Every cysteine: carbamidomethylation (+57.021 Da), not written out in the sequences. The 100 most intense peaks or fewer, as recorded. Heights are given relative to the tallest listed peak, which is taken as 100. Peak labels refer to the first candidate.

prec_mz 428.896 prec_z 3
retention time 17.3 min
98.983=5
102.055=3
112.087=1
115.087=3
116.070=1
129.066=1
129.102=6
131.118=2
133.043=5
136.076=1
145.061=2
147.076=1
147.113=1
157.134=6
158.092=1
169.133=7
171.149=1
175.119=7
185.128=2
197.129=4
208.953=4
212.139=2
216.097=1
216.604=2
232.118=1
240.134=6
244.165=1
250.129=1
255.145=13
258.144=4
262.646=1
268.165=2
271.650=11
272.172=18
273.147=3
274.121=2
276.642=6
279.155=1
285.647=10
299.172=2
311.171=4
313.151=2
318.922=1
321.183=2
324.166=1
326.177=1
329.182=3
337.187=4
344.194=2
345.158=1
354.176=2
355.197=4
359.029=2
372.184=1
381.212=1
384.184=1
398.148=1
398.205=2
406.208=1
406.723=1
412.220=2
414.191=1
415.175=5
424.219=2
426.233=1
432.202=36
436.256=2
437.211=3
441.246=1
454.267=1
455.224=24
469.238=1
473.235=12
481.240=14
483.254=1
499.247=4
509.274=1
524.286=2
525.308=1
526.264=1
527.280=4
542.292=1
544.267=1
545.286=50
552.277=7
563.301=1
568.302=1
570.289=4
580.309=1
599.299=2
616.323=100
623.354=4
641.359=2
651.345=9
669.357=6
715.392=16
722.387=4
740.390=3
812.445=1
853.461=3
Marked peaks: {"175.119": "y1 +R", "272.172": "y2 +P", "432.202": "y3 +C", "216.604": "y3++", "545.286": "y4 +L", "273.147": "y4++", "616.323": "y5 +A", "715.392": "y6 +V", "812.445": "y7 +P", "406.723": "y7++", "258.144": "b2 +EK", "473.235": "b5 +SGA", "570.289": "b6 +P", "285.647": "b6++", "669.357": "b7 +V", "740.390": "b8 +A", "158.092": "y1-NH3", "255.145": "y2-NH3", "414.191": "y3-H2O", "415.175": "y3-NH3", "599.299": "y5-NH3", "240.134": "b2-H2O", "384.184": "b4-H2O", "455.224": "b5-H2O", "552.277": "b6-H2O", "276.642": "b6-H2O++", "651.345": "b7-H2O", "326.177": "b7-H2O++", "722.387": "b8-H2O", "102.055": "a1", "542.292": "a6", "641.359": "a7", "129.066": "GA internal", "145.061": "SG internal", "157.134": "AL-CO internal", "169.133": "PV-CO internal", "185.128": "AL internal", "197.129": "PV internal", "216.097": "SGA internal", "268.165": "APV internal", "274.121": "LC internal", "313.151": "SGAP internal", "344.194": "KSGA internal", "345.158": "ALC internal", "112.087": "imm R-NH3", "133.043": "imm C(cam)"}
Suggested sequence: EKSGAPVALCPR
Match probability: 99%
Mods: only the fixed ones; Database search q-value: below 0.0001; Protein: Glutamine synthetase (SMACR_07837, A0A8S8ZSJ5); Residues: 539-550; Protein's organism: Sordaria macrospora; Observed mass: 1283.666 Da

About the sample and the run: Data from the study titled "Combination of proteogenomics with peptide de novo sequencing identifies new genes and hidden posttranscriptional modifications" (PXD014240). Species sampled: Sordaria macrospora. Recorded for this sample: strain: R19027 (wild type); genotype: wild type; genome: PRJNA391581; material: mycelium; time: 7 days; medium: BMM liquid medium; method: trypsin digestion, pH 8. Enzyme used for proteolysis: trypsin.